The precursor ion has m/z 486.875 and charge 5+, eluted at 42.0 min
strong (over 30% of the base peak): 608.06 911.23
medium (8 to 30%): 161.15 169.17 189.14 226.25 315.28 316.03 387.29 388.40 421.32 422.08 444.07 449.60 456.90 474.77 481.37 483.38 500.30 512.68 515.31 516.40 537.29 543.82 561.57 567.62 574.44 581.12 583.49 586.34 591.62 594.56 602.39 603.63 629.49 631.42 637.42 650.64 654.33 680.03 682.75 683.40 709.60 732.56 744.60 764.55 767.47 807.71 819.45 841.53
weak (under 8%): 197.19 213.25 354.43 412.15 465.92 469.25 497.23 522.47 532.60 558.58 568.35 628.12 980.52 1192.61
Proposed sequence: TSPVPKPSRPPTSVSAPDLKNVR
Assignment confidence: very strong, 99%
Alternative assignments: none
Calculated mass: 2429.3391 Da
Intensity explained: 40%
Cleavages seen: 10 of 22
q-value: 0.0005
Taxon: Pogona vitticeps
Order taken from the database: T1-S2, P3-P5, S8-S15, N21-R23
Fragment matches: 161.15 -> a2; 189.14 -> b2; 315.28 -> y5²⁺; 354.43 -> b7²⁺; 388.40 -> y3; 421.32 -> y7²⁺; 456.90 -> y8²⁺; 483.38 -> p-H2O⁵⁺; 516.40 -> y4; 608.06 -> y17³⁺; 629.49 -> y5; 650.64 -> y18³⁺; 744.60 -> y6; 841.53 -> y7; 911.23 -> y17²⁺

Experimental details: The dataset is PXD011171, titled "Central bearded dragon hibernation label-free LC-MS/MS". Sample from Pogona vitticeps. Enzymatic digestion was performed using trypsin. The instrument used was Orbitrap Fusion Lumos. Fragment tolerance: 0.5 m/z.